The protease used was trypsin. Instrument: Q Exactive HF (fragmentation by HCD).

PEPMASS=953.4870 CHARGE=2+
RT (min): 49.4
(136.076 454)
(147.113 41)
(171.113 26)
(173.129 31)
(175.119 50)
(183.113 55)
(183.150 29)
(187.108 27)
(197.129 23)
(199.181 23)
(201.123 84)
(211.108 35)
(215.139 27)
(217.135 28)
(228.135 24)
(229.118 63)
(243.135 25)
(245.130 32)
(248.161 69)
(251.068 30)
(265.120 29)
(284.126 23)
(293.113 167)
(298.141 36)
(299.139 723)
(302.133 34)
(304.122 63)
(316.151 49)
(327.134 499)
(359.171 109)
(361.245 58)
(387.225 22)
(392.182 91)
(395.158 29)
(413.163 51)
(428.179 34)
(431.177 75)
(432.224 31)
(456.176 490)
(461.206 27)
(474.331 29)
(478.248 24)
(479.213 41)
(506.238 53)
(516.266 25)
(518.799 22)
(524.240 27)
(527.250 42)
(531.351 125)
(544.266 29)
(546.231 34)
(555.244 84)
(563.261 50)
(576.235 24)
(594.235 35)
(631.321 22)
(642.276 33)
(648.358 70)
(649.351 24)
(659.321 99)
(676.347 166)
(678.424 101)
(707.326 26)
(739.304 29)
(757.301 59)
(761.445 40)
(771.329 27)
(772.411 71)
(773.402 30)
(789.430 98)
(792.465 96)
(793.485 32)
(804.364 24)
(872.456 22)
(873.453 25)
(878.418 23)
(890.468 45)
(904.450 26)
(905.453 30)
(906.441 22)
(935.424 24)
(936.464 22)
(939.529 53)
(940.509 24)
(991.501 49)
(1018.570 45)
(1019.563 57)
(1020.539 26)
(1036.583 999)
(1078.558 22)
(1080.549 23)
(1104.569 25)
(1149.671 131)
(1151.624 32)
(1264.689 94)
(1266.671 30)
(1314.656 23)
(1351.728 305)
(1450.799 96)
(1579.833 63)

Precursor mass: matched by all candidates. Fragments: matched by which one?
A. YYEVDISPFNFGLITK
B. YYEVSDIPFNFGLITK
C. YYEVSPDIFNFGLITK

The peptide is YYEVSDIPFNFGLITK (B). Matched b and y ions per candidate: 16 for A, 20 for B and 16 for C.

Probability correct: 99%
Fragment assignments: imm. Y 136.08, y1 147.11, internal GL 171.11, internal VS 187.11, internal IT-H2O 197.13, internal EV-CO 201.12, internal EV-H2O 211.11, internal IT 215.14, internal PF-CO 217.14, internal EV 229.12, internal PF 245.13, y2 248.16, internal YE-CO 265.12, internal VSD-H2O 284.13, internal YE 293.11, internal EVS-H2O 298.14, a2 299.14, internal VSD 302.13, internal EVS 316.15, b2 327.13, internal PFN 359.17, y3 361.25, internal YEV 392.18, a3 428.18, internal EVSD 431.18, internal NFGL 432.22, b3 456.18, y4 474.33, internal YEVS 479.21, internal PFNF 506.24, y9^2 518.80, a4 527.25, y5 531.35, b4 555.24, internal PFNFG 563.26, b5 642.28, internal PFNFGL 676.35, y6 678.42, b6-H2O 739.30, b6 757.30, y7 792.47, y8 939.53, y9-H2O 1018.57, y9-NH3 1019.56, y9 1036.58, y10 1149.67, y11 1264.69, y12 1351.73, y13 1450.80, y14 1579.83